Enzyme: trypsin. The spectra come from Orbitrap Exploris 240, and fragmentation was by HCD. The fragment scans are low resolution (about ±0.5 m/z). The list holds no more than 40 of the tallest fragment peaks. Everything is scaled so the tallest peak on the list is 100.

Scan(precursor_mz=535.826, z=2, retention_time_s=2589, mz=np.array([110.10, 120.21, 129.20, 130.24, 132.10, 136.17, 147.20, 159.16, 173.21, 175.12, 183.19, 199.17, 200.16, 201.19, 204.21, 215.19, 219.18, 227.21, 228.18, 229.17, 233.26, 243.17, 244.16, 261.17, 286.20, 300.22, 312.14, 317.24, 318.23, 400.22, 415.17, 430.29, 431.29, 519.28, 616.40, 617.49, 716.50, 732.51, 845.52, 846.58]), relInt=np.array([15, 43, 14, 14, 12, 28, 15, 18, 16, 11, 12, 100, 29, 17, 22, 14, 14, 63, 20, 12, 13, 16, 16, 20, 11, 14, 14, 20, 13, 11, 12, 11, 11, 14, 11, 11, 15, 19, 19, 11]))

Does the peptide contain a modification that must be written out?
None.

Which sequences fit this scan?
LLEVADILGK
Assignment confidence: 99%
Competing matches: n/a

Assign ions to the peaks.
  129.20 y1-H2O
  147.20 y1
  199.17 a2
  204.21 y2
  227.21 b2
  317.24 y3
  430.29 y4
  616.40 y6